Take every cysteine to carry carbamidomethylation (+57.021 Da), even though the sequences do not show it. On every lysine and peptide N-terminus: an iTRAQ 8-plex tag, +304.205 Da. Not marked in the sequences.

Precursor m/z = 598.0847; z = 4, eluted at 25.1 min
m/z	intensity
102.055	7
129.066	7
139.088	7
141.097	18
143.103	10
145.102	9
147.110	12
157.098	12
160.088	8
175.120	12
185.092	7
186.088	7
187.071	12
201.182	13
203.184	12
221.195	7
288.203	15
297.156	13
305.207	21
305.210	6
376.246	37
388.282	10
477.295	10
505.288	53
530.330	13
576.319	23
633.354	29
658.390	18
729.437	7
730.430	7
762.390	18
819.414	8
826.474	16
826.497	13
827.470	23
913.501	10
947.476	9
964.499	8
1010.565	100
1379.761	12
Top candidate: AEAGEGQKPSPAQLELR
Confidence: almost certain, 99%
Other possibilities: none close
Elemental formula: C89[13C]14H173N29[15N]2O33
Calculated monoisotopic mass: 2388.3222 Da
Precursor mass error: -5.2 ppm
Share of listed intensity explained: 72%
Protein match: Pyridoxal kinase (Pdxk, Q8K183)
Taxon: Mus musculus
Labelled peaks: 175.120 is y1 | 288.203 is y2 | 530.330 is y4 | 658.390 is y5 | 729.437 is y6 | 826.474 is y7 | 913.501 is y8 | 1010.565 is y9 | 376.246 is b1 | 505.288 is b2 | 576.319 is b3 | 633.354 is b4 | 762.390 is b5 | 819.414 is b6 | 947.476 is b7 | 1379.761 is b8 | 477.295 is a2 | 129.066 is internal AG | 157.098 is internal PS-CO | 185.092 is internal PS | 186.088 is internal GQ | 187.071 is internal GE | 297.156 is internal PAQ | 102.055 is E immonium | 305.210 is tag ion

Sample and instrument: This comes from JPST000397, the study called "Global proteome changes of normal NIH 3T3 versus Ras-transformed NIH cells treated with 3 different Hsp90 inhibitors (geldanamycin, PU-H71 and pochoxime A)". The sample is from Mus musculus. Recorded for this sample: material: cultured fibroblast cells; time: 24 h treatment; medium: DMEM with 10% fetal bovine serum; mixed in run: normal NIH-3T3 and Ras-transformed NIH-3T3 cells treated with vehicle (DMSO), geldanamycin, PU-H71 or pochoxime A. The protease used was trypsin. Mass spectrometer: TripleTOF 5600.